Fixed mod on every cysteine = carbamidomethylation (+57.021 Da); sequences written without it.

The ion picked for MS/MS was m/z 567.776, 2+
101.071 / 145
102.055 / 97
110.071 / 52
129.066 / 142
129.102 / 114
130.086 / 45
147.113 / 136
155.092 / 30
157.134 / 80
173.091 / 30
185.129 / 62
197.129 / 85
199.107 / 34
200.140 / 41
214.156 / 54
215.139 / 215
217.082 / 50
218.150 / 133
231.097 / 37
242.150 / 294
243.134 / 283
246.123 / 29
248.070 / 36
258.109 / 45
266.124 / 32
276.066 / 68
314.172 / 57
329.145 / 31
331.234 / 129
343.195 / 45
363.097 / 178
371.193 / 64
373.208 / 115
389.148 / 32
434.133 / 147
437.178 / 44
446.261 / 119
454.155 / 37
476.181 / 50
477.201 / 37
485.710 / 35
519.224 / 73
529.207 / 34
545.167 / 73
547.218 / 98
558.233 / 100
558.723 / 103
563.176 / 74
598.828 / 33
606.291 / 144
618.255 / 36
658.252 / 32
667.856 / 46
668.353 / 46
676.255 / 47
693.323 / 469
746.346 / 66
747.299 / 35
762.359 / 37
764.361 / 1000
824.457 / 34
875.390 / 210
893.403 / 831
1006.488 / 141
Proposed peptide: GALEASCDLAK, 99%
PTMs: only the fixed ones
Theoretical neutral mass: 1133.5387 Da
Matched intensity: 78%
Cleavages seen: 9 of 10
Observed mass: 1133.537 Da
Annotation: 147.113 y1; 218.150 y2; 331.234 y3; 446.261 y4; 606.291 y5; 693.323 y6; 764.361 y7; 893.403 y8; 1006.488 y9; 129.066 b2; 242.150 b3; 371.193 b4; 129.102 y1-H2O; 130.086 y1-NH3; 200.140 y2-H2O; 746.346 y7-H2O; 875.390 y8-H2O; 101.071 a2; 214.156 a3; 343.195 a4; 157.134 int(AL-CO); 185.129 int(AL); 215.139 int(LE-CO); 243.134 int(LE); 248.070 int(SC); 276.066 int(CD); 314.172 int(ALE); 363.097 int(SCD); 389.148 int(CDL); 434.133 int(ASCD); 476.181 int(SCDL); 102.055 imm(E)

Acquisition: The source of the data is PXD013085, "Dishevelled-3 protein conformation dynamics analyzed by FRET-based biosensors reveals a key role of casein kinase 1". The sample analysed here came from Homo sapiens. Sample details: strain: HEK293; material: immunoprecipitated FLAG-DVL3 gel band from cells; genotype: FLAG-DVL3 overexpression; extract: in-gel trypsin/chymotrypsin digest, unenriched; method: nanoLC-MS/MS DDA HCD, 65 min gradient. The protease used was trypsin. Fragmentation was carried out by HCD.